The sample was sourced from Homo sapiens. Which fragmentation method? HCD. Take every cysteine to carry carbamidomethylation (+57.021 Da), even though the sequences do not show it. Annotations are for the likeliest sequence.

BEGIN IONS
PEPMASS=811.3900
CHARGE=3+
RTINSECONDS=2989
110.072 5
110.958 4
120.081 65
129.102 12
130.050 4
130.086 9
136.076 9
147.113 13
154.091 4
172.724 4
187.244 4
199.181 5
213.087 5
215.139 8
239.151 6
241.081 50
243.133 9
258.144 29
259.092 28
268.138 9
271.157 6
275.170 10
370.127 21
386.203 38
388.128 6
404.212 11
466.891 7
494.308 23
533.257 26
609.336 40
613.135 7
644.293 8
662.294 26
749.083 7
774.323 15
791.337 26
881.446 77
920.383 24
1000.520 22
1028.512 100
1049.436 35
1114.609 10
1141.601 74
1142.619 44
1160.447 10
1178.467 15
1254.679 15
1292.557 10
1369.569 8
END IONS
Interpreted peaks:
* 147.113 = y1 +K
* 275.170 = y2 +Q
* 404.212 = y3 +E
* 533.257 = y4 +E
* 662.294 = y5 +E
* 791.337 = y6 +E
* 920.383 = y7 +E
* 1049.436 = y8 +E
* 1178.467 = y9 +E
* 129.102 = y1-H2O
* 130.086 = y1-NH3
* 258.144 = y2-NH3
* 386.203 = y3-H2O
* 644.293 = y5-H2O
* 774.323 = y6-NH3
* 1160.447 = y9-H2O
* 120.081 = Imm-F
Proposed sequence: (+42.01)-PKIIDTGGGFILEEEEEEEQK
How sure: fairly high, 90%
Mods: acetylation on the N-terminus; Molecular formula: C106H166N24O41; Monoisotopic mass: 2431.1642 Da; Bond coverage: 9 of 20; Taxon: Homo sapiens; Neutral mass: 2431.148 Da; Order not fixed by the main ion series: P1-L12